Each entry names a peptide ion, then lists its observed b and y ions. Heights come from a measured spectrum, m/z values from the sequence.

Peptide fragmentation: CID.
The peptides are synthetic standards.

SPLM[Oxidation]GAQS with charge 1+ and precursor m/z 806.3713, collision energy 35
298.176 20 b3
362.167 20 y4
445.212 280 b4
502.233 130 b5
509.202 609 y5
573.270 599 b6
622.286 210 y6
701.329 999 b7
719.339 50 y7

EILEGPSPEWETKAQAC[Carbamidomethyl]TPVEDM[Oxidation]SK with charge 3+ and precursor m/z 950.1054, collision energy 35
356.218 20 b3
381.180 20 y3
411.189 20 y7^2
485.261 40 b4
496.207 20 y4
542.282 40 b5
577.247 10 y10^2
625.250 40 y5
641.276 20 y11^2
726.367 40 b7
740.842 50 y13^2
784.386 40 b14^2
791.366 70 y14^2
821.371 270 y7
823.420 30 b8
848.415 100 b15^2
855.887 50 y15^2
883.933 90 b16^2
922.419 130 y8
1013.448 30 y17^2
1014.473 60 b18^2
1061.975 330 y18^2
1062.999 130 b19^2
1082.449 140 y9
1105.491 40 y19^2
1112.533 20 b20^2
1138.542 20 b10
1153.486 430 y10
1177.054 10 b21^2
1182.528 999 y21^2
1247.049 340 y22^2
1267.584 20 b11
1281.545 30 y11
1303.591 200 y23^2
1351.602 10 b24^2
1352.582 30 y12
1368.632 20 b12
1567.764 10 b14

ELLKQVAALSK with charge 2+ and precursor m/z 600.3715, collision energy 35
234.145 304 y2
243.134 348 b2
245.155 43 y5^2
347.229 217 y3
356.218 130 b3
391.742 130 b7^2
418.266 261 y4
422.766 304 y8^2
427.261 174 b8^2
479.308 695 y9^2
483.803 130 b9^2
484.313 174 b4
489.303 565 y5
527.319 174 b10^2
535.850 478 y10^2
588.372 695 y6
612.372 130 b5
711.440 130 b6
716.430 999 y7
782.477 130 b7
844.525 434 y8
853.514 217 b8
957.609 391 y9
966.598 304 b9
1053.630 348 b10
1070.693 304 y10

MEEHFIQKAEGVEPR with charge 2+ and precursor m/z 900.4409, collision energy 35
272.172 425 y2
390.133 42 b3
401.214 128 y3
443.243 21 y8^2
458.205 21 b7^2
500.283 106 y4
522.253 42 b8^2
527.192 213 b4
557.304 723 y5
622.292 42 b10^2
637.349 191 y11^2
650.803 64 b11^2
674.260 744 b5
686.347 361 y6
700.337 64 b12^2
705.878 872 y12^2
757.384 914 y7
764.859 21 b13^2
770.399 659 y13^2
787.344 723 b6
813.385 106 b14^2
834.921 85 y14^2
885.479 914 y8
915.403 276 b7
1013.537 999 y9
1043.498 170 b8
1114.535 85 b9
1126.621 999 y10
1243.578 489 b10
1273.690 701 y11
1300.599 42 b11
1399.667 298 b12
1410.749 64 y12
1528.710 574 b13

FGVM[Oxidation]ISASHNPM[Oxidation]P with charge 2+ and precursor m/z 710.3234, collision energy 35
304.166 30 b3
360.159 120 y3
451.201 60 b4
474.202 30 y4
530.748 20 b10^2
558.744 20 y10^2
564.285 90 b5
579.274 200 b11^2
608.278 30 y11^2
611.261 70 y5
651.317 30 b6
652.792 999 b12^2
698.293 60 y6
722.354 30 b7
769.330 70 y7
809.386 20 b8
856.362 190 y8
946.445 50 b9
969.446 70 y9
1060.488 250 b10
1116.481 20 y10
1157.541 30 b11
1304.576 30 b12

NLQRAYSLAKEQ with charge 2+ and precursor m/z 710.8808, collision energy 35
276.119 30 y2
404.214 160 y3
417.217 20 b7^2
419.719 10 y7^2
473.759 30 b8^2
475.251 150 y4
509.277 50 b9^2
512.294 80 b4
533.288 10 y9^2
573.325 50 b10^2
583.331 90 b5
588.335 100 y5
597.317 70 y10^2
637.846 999 b11^2
653.859 70 y11^2
675.367 200 y6
746.394 240 b6
833.426 130 b7
838.430 50 y7
909.468 30 y8
946.510 500 b8
1017.548 879 b9
1065.569 40 y9
1145.643 390 b10
1193.627 20 y10
1274.685 20 b11

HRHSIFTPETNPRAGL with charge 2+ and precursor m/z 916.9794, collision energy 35
294.167 158 b2
429.227 53 y8^2
513.314 368 y5
518.258 53 b4
528.278 53 y10^2
553.281 263 b9^2
601.812 105 y11^2
603.804 158 b10^2
627.357 105 y6
631.342 210 b5
658.354 894 y12^2
660.826 315 b11^2
709.352 53 b12^2
728.405 946 y7
770.399 473 y14^2
778.411 158 b6
787.403 526 b13^2
822.921 105 b14^2
848.450 263 y15^2
851.432 579 b15^2
857.448 105 y8
879.458 210 b7
954.500 526 y9
1055.548 263 y10
1105.554 841 b9
1202.616 315 y11
1315.700 105 y12
1320.644 473 b11
1402.733 263 y13
1539.791 999 y14

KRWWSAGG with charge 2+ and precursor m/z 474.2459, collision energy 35
204.098 187 y3
285.203 265 b2
291.130 156 y4
329.185 109 b4^2
372.701 312 b5^2
408.219 999 b6^2
410.198 94 y7^2
436.730 593 b7^2
657.362 624 b4
663.289 172 y6
744.394 312 b5
815.431 219 b6
819.390 219 y7